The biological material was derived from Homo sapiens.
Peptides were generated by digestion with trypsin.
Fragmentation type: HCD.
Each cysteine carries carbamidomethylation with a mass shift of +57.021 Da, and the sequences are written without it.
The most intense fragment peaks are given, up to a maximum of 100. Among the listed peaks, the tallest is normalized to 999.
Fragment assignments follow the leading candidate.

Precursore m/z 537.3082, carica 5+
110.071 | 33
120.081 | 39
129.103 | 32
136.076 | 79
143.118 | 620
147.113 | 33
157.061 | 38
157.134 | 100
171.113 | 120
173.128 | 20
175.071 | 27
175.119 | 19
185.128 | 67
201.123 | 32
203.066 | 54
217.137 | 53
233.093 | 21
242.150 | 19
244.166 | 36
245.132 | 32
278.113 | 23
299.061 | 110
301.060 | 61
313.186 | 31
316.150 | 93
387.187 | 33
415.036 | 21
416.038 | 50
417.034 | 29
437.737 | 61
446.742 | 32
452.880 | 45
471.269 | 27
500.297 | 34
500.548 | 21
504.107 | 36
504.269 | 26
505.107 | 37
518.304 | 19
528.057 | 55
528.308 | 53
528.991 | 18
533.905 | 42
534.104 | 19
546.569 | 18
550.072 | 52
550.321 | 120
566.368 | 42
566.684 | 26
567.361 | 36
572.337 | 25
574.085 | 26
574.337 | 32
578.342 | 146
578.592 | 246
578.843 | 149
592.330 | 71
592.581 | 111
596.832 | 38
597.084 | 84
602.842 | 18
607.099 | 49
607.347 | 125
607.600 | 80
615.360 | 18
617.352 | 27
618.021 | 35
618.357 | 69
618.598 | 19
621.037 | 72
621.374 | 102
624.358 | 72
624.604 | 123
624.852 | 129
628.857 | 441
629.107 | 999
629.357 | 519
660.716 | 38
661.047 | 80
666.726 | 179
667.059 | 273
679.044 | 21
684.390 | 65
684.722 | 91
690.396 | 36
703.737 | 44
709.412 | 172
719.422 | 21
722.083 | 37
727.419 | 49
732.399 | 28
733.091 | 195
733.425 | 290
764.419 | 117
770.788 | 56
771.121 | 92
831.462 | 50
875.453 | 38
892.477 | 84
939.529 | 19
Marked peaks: 147.113 (y1), 528.991 (y13(3+)), 566.684 (y14(3+)), 621.037 (y15(3+)), 666.726 (y16(3+)), 709.412 (y17(3+)), 733.091 (y18(3+)), 770.788 (y19(3+)), 171.113 (b2), 129.103 (y1-18), 143.118 (a2), 533.905 (precursor-17(5+)), 110.071 (H immonium), 136.076 (Y immonium), 534.104 (precursor-17(5+) M+1), 621.374 (y15(3+) M+1), 667.059 (y16(3+) M+1), 733.425 (y18(3+) M+1), 771.121 (y19(3+) M+1)
Best candidate: GISDLAQHYLMRANITAIRRVRK [90%]
Modifications: none; Explained intensity: 28%; Bond coverage: 9 of 22; Residues whose order the peaks leave open: G1-I2, S3-D4, M11-R22